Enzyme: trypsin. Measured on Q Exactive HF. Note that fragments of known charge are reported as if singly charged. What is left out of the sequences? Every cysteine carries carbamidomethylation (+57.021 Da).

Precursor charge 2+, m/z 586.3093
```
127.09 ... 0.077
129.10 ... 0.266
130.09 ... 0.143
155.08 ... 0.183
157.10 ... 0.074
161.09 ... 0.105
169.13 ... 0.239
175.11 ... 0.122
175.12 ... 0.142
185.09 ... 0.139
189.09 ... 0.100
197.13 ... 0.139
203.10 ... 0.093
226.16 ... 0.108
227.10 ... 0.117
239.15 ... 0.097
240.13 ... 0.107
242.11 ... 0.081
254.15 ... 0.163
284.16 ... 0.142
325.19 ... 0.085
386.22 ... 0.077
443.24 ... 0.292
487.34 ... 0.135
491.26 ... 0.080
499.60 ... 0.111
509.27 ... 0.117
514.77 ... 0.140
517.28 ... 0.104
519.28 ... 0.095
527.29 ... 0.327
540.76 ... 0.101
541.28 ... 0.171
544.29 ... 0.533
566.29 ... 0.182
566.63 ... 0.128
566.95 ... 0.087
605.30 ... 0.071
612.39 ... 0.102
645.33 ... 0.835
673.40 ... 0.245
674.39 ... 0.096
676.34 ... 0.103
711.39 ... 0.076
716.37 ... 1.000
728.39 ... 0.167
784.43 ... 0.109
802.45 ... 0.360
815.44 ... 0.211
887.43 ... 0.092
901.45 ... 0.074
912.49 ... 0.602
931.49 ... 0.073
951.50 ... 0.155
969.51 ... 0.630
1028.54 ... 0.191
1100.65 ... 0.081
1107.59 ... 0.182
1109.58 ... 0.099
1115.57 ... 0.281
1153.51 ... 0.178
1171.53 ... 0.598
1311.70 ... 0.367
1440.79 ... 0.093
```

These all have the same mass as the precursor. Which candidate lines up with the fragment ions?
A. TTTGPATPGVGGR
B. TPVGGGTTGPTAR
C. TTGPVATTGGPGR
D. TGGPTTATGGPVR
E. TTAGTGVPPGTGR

C - TTGPVATTGGPGR. Matching b and y ions: 3 for A, 1 for B, 10 for C, 1 for D and 3 for E.

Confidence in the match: 99%
Fragment assignments: 127.09 -> int GP-CO; 155.08 -> int GP; 169.13 -> int PV-CO; 175.11 -> a2; 175.12 -> y1; 185.09 -> b2-H2O; 197.13 -> int PV; 203.10 -> b2; 242.11 -> b3-H2O; 254.15 -> int GPV; 325.19 -> int GPVA; 386.22 -> y4; 443.24 -> y5; 509.27 -> b6-H2O; 544.29 -> y6; 645.33 -> y7; 716.37 -> y8; 815.44 -> y9; 912.49 -> y10; 951.50 -> y11-H2O; 969.51 -> y11